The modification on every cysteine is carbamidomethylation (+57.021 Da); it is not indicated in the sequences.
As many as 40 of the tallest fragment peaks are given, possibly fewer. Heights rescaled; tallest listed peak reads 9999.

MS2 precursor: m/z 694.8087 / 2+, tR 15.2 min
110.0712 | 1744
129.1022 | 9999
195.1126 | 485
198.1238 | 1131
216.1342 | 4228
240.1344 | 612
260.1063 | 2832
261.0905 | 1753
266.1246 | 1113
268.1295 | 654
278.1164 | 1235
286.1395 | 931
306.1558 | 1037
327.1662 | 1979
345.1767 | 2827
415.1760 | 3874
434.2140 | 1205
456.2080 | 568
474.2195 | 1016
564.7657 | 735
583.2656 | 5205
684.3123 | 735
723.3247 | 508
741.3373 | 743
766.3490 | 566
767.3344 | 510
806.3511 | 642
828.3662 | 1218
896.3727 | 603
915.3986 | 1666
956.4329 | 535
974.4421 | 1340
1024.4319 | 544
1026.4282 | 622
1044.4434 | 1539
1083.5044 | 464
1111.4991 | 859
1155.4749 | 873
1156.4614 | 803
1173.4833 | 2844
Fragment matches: {"278.12": "y2 +QM", "415.18": "y3 +H", "583.27": "y5 +PA", "684.31": "y6 +T", "741.34": "y7 +G", "828.37": "y8 +S", "915.40": "y9 +S", "1044.44": "y10 +E", "1173.48": "y11 +E", "216.13": "b2 +SK", "345.18": "b3 +E", "474.22": "b4 +E", "806.35": "b8", "974.44": "b10 +PA", "1111.50": "b11 +H", "260.11": "y2-H2O", "261.09": "y2-NH3", "723.32": "y7-H2O", "1026.43": "y10-H2O", "1155.47": "y11-H2O", "1156.46": "y11-NH3", "198.12": "b2-H2O", "327.17": "b3-H2O", "456.21": "b4-H2O", "956.43": "b10-H2O", "1083.50": "a11", "266.12": "internal HQ", "306.16": "internal PAH", "434.21": "internal PAHQ", "110.07": "immonium H"}
Peptide call: SKEESSGTPAHQM, firm
Modifications: none
Chemical formula: C55H89N17O23S
Theoretical neutral mass: 1387.6038 Da
Precursor mass error: -0.7 ppm
Intensity explained: 75%
Cleavages seen: 9 of 12
Protein: Fermitin family homolog 2 (FERMT2, Q96AC1)
Protein's organism: Homo sapiens
Neutral mass: 1387.603 Da
Order not fixed by the main ion series: S1-K2, P9-A10, Q12-M13

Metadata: Species of origin: Homo sapiens. Sample details: clinical group: histologically normal; time: adult; material: urinary bladder; extract: basic reversed-phase peptide fractionation; method: basic reversed-phase fractionation, LTQ Orbitrap Elite; fraction: 10. The technique used to fragment the peptides was HCD.